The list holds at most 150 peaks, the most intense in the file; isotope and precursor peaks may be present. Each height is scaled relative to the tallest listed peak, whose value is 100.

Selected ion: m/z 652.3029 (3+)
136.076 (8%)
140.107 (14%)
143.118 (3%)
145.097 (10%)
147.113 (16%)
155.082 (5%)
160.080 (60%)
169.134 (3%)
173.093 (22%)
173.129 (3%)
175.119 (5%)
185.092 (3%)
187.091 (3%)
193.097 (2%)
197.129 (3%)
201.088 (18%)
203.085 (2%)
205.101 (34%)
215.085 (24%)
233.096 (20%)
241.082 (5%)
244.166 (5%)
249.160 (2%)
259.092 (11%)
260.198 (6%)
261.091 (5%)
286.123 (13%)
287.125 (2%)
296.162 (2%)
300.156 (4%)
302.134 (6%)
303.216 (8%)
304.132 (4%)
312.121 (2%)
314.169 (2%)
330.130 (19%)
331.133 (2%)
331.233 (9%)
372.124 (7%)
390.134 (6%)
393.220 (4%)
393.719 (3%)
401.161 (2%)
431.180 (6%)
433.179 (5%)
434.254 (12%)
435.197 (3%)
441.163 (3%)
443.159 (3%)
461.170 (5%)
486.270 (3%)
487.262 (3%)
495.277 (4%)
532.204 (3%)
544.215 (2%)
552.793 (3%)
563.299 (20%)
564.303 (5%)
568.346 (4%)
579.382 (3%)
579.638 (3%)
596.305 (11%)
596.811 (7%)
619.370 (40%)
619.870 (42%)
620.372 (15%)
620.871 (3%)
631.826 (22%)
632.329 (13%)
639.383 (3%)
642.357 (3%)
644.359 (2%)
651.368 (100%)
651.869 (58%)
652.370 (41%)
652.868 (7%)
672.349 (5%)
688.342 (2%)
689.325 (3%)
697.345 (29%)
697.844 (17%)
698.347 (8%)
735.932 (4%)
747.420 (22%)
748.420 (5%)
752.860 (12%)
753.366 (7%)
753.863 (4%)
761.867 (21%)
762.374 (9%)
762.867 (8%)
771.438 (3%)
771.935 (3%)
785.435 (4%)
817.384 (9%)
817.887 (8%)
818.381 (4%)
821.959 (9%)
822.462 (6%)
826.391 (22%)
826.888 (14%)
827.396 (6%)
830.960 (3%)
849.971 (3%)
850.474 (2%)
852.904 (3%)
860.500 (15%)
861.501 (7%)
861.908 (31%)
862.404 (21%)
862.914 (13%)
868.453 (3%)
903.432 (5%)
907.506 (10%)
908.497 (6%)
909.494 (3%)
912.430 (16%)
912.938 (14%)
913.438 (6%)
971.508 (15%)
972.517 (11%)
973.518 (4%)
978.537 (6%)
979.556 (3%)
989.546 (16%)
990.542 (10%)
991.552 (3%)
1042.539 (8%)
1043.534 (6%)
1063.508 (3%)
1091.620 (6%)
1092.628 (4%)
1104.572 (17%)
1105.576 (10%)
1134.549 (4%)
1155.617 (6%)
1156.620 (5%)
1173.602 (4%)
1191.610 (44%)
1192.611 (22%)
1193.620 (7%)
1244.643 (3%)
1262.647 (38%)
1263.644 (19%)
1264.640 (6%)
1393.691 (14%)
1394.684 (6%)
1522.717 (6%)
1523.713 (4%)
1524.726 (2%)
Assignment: MTAEEMASDELK[Propionyl]EMRK
Match confidence: high, 90%
Close rivals: none in contention
Modified residues: propionylation on K12
Molecular formula: C79H135N21O30S3
Protein: Transcription elongation factor A protein 1 (TCEA1, P23193)
Position in protein: 223-238
Protein's organism: Homo sapiens
Observed mass: 1953.887 Da
Fragment matches:
145.097 → internal TA-CO
147.113 → y1
155.082 → internal TA-H2O
173.093 → internal TA
201.088 → internal AE
203.085 → internal MA
205.101 → a2
215.085 → b2-H2O
233.096 → b2
241.082 → internal EE-H2O
259.092 → internal EE
261.091 → internal EM
286.123 → b3-H2O
287.125 → b3-H2O M+1
296.162 → internal K[Propionyl]E-H2O
302.134 → internal TAE
303.216 → y2
304.132 → b3
312.121 → internal AEE-H2O
314.169 → internal K[Propionyl]E
330.130 → internal AEE
331.133 → internal AEE M+1
372.124 → internal EEM-H2O
390.134 → internal EEM
431.180 → internal TAEE
433.179 → b4
434.254 → y3
461.170 → internal AEEM
486.270 → y7-H2O++
495.277 → y7++
544.215 → b5-H2O
552.793 → y8++
563.299 → y4
564.303 → y4 M+1
596.305 → y9++
596.811 → y9++ M+1
631.826 → y10++
632.329 → y10++ M+1
688.342 → y11-H2O++
697.345 → y11++
697.844 → y11++ M+1
698.347 → y11++ M+2
747.420 → y5
748.420 → y5 M+1
752.860 → y12-H2O++
753.366 → y12-H2O++ M+1
753.863 → y12-H2O++ M+2
761.867 → y12++
762.374 → y12++ M+1
817.384 → y13-H2O++
817.887 → y13-H2O++ M+1
818.381 → y13-H2O++ M+2
826.391 → y13++
826.888 → y13++ M+1
827.396 → y13++ M+2
852.904 → y14-H2O++
860.500 → y6
861.501 → y6 M+1
861.908 → y14++
862.404 → y14++ M+1
862.914 → y14++ M+2
903.432 → y15-H2O++
912.430 → y15++
912.938 → y15++ M+1
913.438 → y15++ M+2
989.546 → y7
990.542 → y7 M+1
991.552 → y7 M+2
1104.572 → y8
1105.576 → y8 M+1
1173.602 → y9-H2O
1191.610 → y9
1192.611 → y9 M+1
1193.620 → y9 M+2
1244.643 → y10-H2O
1262.647 → y10
1263.644 → y10 M+1
1264.640 → y10 M+2
1393.691 → y11
1394.684 → y11 M+1
1522.717 → y12
1523.713 → y12 M+1
1524.726 → y12 M+2

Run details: Organism(s): Homo sapiens. Recorded for this sample: strain: U2OS; material: cells (histone gel bands from total extract). Enzyme used for proteolysis: trypsin. Spectra were recorded on Q Exactive HF using HCD fragmentation.